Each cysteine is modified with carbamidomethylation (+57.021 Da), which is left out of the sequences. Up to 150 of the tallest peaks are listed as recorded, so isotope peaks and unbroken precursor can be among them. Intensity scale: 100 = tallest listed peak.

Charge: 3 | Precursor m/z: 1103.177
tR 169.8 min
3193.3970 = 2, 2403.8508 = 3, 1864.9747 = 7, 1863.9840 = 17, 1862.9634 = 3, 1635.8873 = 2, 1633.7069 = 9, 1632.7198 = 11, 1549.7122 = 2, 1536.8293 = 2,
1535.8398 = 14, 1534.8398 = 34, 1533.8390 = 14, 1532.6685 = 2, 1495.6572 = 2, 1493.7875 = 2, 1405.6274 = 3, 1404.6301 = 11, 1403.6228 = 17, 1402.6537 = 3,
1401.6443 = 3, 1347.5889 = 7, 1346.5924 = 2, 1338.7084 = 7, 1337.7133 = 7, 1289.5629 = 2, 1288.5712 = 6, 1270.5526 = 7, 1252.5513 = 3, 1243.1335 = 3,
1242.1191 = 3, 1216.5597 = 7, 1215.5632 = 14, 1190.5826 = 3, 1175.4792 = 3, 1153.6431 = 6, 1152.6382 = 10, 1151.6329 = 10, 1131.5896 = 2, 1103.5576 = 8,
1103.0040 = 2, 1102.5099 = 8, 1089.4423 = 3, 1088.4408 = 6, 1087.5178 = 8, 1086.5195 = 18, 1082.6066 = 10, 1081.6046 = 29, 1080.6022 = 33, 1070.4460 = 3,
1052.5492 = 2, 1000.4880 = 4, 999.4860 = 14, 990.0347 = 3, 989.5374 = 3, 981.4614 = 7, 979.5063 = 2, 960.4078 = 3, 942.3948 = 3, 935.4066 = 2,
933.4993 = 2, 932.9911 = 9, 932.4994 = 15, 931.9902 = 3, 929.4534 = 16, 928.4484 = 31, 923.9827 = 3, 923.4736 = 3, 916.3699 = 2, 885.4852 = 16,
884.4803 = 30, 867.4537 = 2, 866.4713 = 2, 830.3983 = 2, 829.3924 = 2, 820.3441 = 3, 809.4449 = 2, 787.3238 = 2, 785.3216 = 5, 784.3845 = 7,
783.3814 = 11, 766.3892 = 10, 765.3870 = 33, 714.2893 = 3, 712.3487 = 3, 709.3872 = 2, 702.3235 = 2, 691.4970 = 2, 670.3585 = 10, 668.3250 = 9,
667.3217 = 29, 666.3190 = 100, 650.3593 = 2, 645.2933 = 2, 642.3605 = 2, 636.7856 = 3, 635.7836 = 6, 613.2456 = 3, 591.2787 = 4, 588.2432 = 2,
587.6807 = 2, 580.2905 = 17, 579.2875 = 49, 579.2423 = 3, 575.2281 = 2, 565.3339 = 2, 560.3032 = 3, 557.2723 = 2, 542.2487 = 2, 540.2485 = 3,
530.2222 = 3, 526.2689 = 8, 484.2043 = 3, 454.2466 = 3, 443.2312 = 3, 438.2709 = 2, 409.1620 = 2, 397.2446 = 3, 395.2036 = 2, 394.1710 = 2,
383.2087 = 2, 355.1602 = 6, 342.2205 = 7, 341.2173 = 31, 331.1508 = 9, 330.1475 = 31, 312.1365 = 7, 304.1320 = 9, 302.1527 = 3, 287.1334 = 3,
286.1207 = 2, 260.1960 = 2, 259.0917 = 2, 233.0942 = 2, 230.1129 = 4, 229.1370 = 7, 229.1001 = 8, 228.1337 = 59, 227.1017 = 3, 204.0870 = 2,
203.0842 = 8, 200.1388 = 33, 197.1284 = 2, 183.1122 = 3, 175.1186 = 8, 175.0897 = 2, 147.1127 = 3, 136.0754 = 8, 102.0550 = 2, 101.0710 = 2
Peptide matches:
- AMTPEQEETASLLSSVTQGMESAYVSPSGYR selected as M+1	90%
Share of listed intensity explained: 46% | Protein match: Rab GTPase-binding effector protein 1 (RABEP1, Q15276) | Protein positions: 478-508 | Measured neutral mass: 3306.509 Da (M+1 peak) | Residues whose order the peaks leave open: A1-M2, P4-E5, Q6-E7, T9-S11, S14-V16, T17-Q18, P27-S28, G29-Y30
Interpreted peaks: 175.12 = y1, 395.20 = y3, 579.29 = y5, 666.32 = y6, 765.39 = y7, 928.45 = y8, 999.49 = y9, 1086.52 = y10, 1215.56 = y11, 1346.59 = y12, 1403.62 = y13, 1632.72 = y15, 203.08 = b2, 304.13 = b3, 530.22 = b5, 787.32 = b7, 916.37 = b8, 1175.48 = b11, 1288.57 = b12, 1401.64 = b13, 286.12 = b3-H2O, 1070.45 = b10-H2O, 1270.55 = b12-H2O, 175.09 = a2, 227.10 = internal PE, 230.11 = internal TQ, 233.09 = internal MT, 259.09 = internal EE, 287.13 = internal TQG, 312.14 = internal MTP-H2O, 330.15 = internal MTP, 355.16 = internal PEQ, 484.20 = internal PEQE, 613.25 = internal PEQEE, 714.29 = internal PEQEET, 101.07 = imm Q, 102.06 = imm E, 136.08 = imm Y, 204.09 = b2 isotope, 331.15 = internal MTP isotope, 580.29 = y5 isotope, 667.32 = y6 isotope, 668.33 = y6 2nd isotope, 766.39 = y7 isotope, 929.45 = y8 isotope, 1000.49 = y9 isotope, 1087.52 = y10 isotope, 1216.56 = y11 isotope, 1347.59 = y12 isotope, 1402.65 = b13 isotope, 1404.63 = y13 isotope, 1405.63 = y13 2nd isotope

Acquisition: Species: Homo sapiens. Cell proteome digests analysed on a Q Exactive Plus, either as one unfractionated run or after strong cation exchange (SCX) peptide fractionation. Sample conditions: method: strong cation exchange fractionation; extract: strong cation exchange peptide fraction; fraction: SCX fraction 4. Proteins were proteolysed with trypsin. Fragmentation was carried out by HCD.